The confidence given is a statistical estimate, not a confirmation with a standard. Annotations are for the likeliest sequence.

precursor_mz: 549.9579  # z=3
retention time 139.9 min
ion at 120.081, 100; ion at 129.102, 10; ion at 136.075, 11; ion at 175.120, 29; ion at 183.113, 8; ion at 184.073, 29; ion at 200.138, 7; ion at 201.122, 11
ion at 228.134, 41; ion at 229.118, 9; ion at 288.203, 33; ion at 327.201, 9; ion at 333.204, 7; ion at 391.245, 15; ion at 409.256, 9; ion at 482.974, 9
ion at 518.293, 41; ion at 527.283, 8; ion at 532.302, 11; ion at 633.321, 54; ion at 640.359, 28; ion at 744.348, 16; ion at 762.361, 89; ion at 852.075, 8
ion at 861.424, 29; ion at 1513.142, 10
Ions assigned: y1 +R (175.120); y2 +L (288.203); y4 +TE (518.293); y5 +D (633.321); y6 +E (762.361); y7 +V (861.424); b2 +LN (228.134); y6-H2O (744.348); a2 (200.138); int. VE-CO (201.122); int. VE (229.118); int. NIV (327.201); Imm-F (120.081)
Potential peptides:
1. LNIVEAFVEDTELR | 0.99
Modifications: none | Molecular formula: C73H118N18O25 | Calculated monoisotopic mass: 1646.8516 Da | Mass error: +0.2 ppm | Intensity explained: 74% | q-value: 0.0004 | Protein: DNA mismatch repair protein MSH2 (NEMVEDRAFT_v1g188431, A7SD83) | Location: 218-231 | Protein's organism: Nematostella vectensis | Neutral mass: 1646.852 Da

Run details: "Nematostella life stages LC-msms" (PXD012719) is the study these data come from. organism=Nematostella vectensis. Protease for the digest: trypsin. Which instrument and fragmentation? Q Exactive and HCD.